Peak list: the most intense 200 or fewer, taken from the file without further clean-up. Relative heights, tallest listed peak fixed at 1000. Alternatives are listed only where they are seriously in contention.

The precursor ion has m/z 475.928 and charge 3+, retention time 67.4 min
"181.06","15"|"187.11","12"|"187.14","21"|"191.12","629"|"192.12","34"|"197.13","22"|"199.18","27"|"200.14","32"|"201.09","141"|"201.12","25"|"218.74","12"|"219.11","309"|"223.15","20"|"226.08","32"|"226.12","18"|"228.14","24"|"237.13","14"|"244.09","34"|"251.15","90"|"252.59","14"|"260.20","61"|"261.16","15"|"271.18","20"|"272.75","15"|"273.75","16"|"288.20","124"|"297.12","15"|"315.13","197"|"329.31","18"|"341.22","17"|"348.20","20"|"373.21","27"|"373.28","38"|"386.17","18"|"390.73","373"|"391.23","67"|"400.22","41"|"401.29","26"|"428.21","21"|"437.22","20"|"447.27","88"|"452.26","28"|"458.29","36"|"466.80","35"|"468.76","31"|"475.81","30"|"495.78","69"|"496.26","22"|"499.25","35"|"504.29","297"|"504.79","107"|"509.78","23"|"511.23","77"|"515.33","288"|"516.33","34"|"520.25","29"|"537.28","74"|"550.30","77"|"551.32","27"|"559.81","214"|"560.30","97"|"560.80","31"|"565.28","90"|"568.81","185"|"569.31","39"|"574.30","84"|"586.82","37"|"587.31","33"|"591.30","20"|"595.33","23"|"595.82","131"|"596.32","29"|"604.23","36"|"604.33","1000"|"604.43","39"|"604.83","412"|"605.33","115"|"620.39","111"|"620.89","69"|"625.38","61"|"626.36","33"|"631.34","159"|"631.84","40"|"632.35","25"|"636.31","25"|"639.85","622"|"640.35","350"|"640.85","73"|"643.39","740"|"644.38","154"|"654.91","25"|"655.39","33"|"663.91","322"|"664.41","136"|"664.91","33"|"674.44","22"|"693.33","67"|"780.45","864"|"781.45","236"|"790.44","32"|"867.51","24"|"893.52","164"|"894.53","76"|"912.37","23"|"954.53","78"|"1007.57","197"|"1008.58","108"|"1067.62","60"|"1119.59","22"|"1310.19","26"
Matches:
#1 FAAQ[+0.9840]NLHQNLIR | almost certain, 99%
Modified residues: deamidation on Q4
Backbone bonds with an ion: 10 of 11
Source protein: Integrin-linked kinase-associated serine/threonine phosphatase 2C (ILKAP, Q9H0C8)
Residues: 162-173
Neutral mass: 1424.762 Da
Residues whose order the peaks leave open: I11-R12
Marked peaks:
| m/z | ion |
|---|---|
| 604.33 | y10²⁺ |
| 780.45 | y6 |
| 643.39 | y5 |
| 191.12 | a2 |
| 639.85 | y11²⁺ |
| 604.83 | y10²⁺ 13C |
| 390.73 | y6²⁺ |
| 640.35 | y11²⁺ 13C |
| 219.11 | b2 |
| 504.29 | y8²⁺ |
| 515.33 | y4 |
| 781.45 | y6 13C |
| 1007.57 | y8 |
| 315.13 | internal AQ[+0.9840]N |
| 568.81 | y9²⁺ |
| 893.52 | y7 |
| 631.34 | y11-NH3²⁺ |
| 201.09 | internal AQ[+0.9840] |
| 595.82 | y10-NH3²⁺ |
| 288.20 | y2 |
| 605.33 | y10²⁺ 13C2 |
| 1008.58 | y8 13C |
| 504.79 | y8²⁺ 13C |
| 251.15 | internal LH |
| 447.27 | y7²⁺ |
| 894.53 | y7 13C |
| 640.85 | y11²⁺ 13C2 |
| 495.78 | y8-NH3²⁺ |
| 391.23 | y6²⁺ 13C |
| 631.84 | y11-NH3²⁺ 13C |
| 569.31 | y9²⁺ 13C |
| 516.33 | y4 13C |
| 192.12 | a2 13C |
| 244.09 | internal Q[+0.9840]N |
| 626.36 | y5-NH3 |
| 200.14 | internal NL-CO |
| 596.32 | y10-NH3²⁺ 13C |
| 401.29 | y3 |
| 228.14 | internal NL |
| 1119.59 | y9-NH3 |
| 428.21 | internal AQ[+0.9840]NL |
| 271.18 | y2-NH3 |
| 223.15 | internal LH-CO |
| 386.17 | internal AAQ[+0.9840]N |
| 341.22 | internal NLI |

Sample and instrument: Sample source (organism): Homo sapiens. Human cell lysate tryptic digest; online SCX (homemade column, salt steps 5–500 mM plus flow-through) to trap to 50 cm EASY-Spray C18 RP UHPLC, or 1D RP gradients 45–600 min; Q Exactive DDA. Recorded for this sample: run type: fraction series; material: cell lysate tryptic digest; method: 2D SCX-RP UHPLC-MS/MS, long gradients; fraction: SCX 100 mM salt step. The proteins had been digested by trypsin. Fragmentation | HCD.